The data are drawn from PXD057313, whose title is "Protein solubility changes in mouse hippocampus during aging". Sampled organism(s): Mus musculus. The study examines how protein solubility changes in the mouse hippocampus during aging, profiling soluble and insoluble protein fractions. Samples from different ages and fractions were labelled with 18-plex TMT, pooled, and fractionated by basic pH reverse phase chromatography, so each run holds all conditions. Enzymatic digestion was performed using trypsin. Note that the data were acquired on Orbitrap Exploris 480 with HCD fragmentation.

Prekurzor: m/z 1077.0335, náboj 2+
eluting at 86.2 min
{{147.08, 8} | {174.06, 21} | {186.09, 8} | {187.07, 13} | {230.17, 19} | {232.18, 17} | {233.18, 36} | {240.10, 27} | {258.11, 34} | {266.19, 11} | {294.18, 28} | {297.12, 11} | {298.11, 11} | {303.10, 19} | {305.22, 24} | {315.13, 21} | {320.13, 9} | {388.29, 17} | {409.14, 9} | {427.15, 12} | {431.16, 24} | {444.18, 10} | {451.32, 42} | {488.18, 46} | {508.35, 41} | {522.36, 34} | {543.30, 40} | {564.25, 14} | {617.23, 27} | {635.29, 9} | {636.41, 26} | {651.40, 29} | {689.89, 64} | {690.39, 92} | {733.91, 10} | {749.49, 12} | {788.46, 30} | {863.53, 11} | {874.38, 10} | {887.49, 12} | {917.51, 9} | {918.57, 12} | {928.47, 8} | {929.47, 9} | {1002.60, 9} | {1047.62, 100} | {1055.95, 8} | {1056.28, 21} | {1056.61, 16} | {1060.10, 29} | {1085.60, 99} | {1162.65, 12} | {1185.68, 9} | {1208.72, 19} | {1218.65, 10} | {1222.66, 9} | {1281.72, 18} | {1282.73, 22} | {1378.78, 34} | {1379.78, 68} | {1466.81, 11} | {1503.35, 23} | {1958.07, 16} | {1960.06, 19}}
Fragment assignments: 174.06 [b1], 240.10 [GEA-H2O internal], 258.11 [GEA internal], 294.18 [PPV internal], 297.12 [EQG-H2O internal], 303.10 [b2], 305.22 [intact tag], 315.13 [EQG internal], 431.16 [b3], 444.18 [EQGE internal], 451.32 [y1], 488.18 [b4], 522.36 [y2], 564.25 [PAEHE internal], 617.23 [b5], 635.29 [PAEHEA internal], 651.40 [y3], 689.89 [y10++], 690.39 [y10++ 13C], 788.46 [y4], 917.51 [y5], 1085.60 [y7], 1281.72 [y9], 1282.73 [y9 13C], 1378.78 [y10]
Peptide: (ac)-MEQGEASPPVPAEHEAK(tmtpro)
Assignment confidence: near certain
Modifications: acetylation on the N-terminus and a TMTpro tag on K17; Error: +4.3 ppm; Cleavages seen: 13 of 16; Protein: Rho guanine nucleotide exchange factor 10 (Arhgef10, Q8C033); Residues: 1-17; Protein's organism: Mus musculus; Measured neutral mass: 2152.052 Da